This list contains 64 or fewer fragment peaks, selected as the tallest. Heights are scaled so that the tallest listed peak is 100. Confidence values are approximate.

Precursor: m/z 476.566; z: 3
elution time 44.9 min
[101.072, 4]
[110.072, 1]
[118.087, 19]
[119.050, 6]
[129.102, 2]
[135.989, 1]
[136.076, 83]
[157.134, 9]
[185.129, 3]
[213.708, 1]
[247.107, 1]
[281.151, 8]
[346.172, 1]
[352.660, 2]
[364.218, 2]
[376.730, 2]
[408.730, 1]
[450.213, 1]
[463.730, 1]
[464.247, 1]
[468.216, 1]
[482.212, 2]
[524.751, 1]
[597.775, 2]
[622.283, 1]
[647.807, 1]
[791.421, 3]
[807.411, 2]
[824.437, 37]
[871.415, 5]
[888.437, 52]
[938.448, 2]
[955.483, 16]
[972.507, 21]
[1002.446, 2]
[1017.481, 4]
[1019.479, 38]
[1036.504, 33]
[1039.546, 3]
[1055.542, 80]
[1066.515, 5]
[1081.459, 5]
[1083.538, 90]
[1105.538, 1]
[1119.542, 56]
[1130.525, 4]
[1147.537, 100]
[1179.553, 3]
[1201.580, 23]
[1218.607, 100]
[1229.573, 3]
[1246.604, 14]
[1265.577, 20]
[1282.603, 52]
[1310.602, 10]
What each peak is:
118.087,y1 +V
281.151,y2 +Y
622.283,y9²⁺
185.129,b2 +AL
888.437,b7
1019.479,b8 +M
1147.537,b9 +Q
1310.602,b10 +Y
1179.553,y9-CH4SO
824.437,b7-CH4SO
871.415,b7-NH3
955.483,b8-CH4SO
1002.446,b8-NH3
1083.538,b9-CH4SO
1246.604,b10-CH4SO
157.134,a2
1119.542,a9
1282.603,a10
101.072,imm Q
136.076,imm Y
Interpretation: ALM[+15.9949]RERDMQYV (very high, 98%)
Modifications: oxidation on M3
Formula: C59H98N18O19S2
Monoisotopic mass: 1426.6697 Da
Explained intensity: 64%
Backbone bonds with an ion: 5 of 10
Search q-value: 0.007
Protein: Cytoplasmic 60S subunit biogenesis factor ZNF622 (ZNF622, Q969S3)
Protein positions: 438-448
Organism: Homo sapiens
Order taken from the database: A1-L2, M3-D7

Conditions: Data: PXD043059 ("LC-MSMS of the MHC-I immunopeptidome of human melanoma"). Sample source (organism): Homo sapiens. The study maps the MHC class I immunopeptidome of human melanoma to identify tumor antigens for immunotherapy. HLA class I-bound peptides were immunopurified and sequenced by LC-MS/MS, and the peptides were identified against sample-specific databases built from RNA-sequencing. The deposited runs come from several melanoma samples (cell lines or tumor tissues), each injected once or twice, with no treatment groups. The sample: extract: MHC class I immunoprecipitated peptides. Data were acquired on peptides that had not been treated with a protease. Spectrometer: orbitrap.